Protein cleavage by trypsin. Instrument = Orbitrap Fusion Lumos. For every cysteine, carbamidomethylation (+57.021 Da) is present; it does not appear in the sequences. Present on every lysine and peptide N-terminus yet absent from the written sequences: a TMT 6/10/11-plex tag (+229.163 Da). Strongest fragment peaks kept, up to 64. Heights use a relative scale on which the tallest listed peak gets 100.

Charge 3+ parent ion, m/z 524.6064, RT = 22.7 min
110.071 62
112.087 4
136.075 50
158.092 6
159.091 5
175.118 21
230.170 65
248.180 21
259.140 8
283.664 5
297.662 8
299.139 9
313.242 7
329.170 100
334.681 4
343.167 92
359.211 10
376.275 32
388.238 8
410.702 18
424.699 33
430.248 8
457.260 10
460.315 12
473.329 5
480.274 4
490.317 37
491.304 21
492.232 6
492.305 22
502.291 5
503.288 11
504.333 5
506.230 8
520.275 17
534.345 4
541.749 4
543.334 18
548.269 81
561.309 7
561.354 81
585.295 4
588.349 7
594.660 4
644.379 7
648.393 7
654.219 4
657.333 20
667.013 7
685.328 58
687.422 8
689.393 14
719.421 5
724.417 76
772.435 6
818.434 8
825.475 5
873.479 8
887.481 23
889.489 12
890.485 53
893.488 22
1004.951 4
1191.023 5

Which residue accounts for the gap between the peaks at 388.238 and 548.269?
Difference 160.031, in line with cysteine (C) with carbamidomethylation (residue mass 160.031).

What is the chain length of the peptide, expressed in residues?
The peptide is 9 residues long.

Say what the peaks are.
m/z 376.275: y1
m/z 490.317: y2
m/z 561.354: y3
m/z 724.417: y4
m/z 887.481: y5
m/z 388.238: b2
m/z 548.269: b3
m/z 685.328: b4
m/z 343.167: b4^2
m/z 424.699: b5^2
m/z 506.230: b6^2
m/z 541.749: b7^2
m/z 520.275: a3
m/z 657.333: a4
m/z 110.071: Imm-H
m/z 136.075: Imm-Y
m/z 230.170: cleaved tag

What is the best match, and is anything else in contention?
GTCHYYANK [firm, 99%]

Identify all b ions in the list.
b2, b3, b4, b5, b6 and b7.

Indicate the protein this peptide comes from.
Collagen IV NC1 domain-containing protein (COL4A2, A0ABI7WGK8), residues 1663 to 1671.